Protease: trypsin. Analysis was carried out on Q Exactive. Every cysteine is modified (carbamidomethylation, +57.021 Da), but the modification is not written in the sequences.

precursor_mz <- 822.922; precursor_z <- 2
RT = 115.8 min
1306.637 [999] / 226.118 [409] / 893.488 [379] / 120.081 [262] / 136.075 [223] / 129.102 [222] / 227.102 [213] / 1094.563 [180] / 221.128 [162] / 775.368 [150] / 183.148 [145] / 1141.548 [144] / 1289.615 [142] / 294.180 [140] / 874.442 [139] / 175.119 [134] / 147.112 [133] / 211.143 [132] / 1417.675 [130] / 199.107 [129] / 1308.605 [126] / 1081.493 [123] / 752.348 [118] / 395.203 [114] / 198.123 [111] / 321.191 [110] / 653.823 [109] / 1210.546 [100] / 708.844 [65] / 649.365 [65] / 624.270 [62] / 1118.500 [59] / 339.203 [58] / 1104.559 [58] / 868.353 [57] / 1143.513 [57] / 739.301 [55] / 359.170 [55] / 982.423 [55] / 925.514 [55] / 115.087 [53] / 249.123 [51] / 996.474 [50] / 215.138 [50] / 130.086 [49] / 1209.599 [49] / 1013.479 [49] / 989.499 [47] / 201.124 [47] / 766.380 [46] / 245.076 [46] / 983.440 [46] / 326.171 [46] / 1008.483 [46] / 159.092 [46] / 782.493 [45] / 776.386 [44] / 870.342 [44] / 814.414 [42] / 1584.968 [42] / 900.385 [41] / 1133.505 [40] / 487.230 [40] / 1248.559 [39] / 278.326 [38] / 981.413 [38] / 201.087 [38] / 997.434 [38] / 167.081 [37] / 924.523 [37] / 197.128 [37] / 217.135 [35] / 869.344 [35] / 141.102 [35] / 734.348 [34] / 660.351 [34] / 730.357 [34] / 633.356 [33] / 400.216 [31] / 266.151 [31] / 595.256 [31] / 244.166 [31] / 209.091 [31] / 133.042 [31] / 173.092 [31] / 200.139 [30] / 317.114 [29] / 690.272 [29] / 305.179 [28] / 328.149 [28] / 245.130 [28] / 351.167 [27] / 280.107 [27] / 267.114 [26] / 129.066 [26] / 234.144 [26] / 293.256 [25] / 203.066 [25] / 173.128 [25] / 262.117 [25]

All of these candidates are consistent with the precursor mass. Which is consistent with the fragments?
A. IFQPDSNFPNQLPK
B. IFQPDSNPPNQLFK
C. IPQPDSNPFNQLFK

Answer: C

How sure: very high
Ions assigned:
m/z 1306.637: y11+
m/z 226.118: internal PQ
m/z 893.488: y7+
m/z 120.081: F immonium
m/z 129.102: y1-H2O+
m/z 1094.563: y9+
m/z 183.148: a2+
m/z 1289.615: y11-NH3+
m/z 294.180: y2+
m/z 147.112: y1+
m/z 211.143: b2+
m/z 1417.675: y12-NH3+
m/z 752.348: b7+
m/z 198.123: internal PQ-CO
m/z 321.191: b3-H2O+
m/z 653.823: y11++
m/z 708.844: y12-H2O++
m/z 649.365: y5+
m/z 339.203: b3+
m/z 359.170: internal NPF
m/z 996.474: b9+
m/z 130.086: y1-NH3+
m/z 766.380: y13++
m/z 814.414: p-NH3++
m/z 487.230: internal PFNQ
m/z 217.135: internal PF-CO
m/z 734.348: b7-H2O+
m/z 245.130: internal PF
m/z 203.066: internal DS
m/z 262.117: internal FN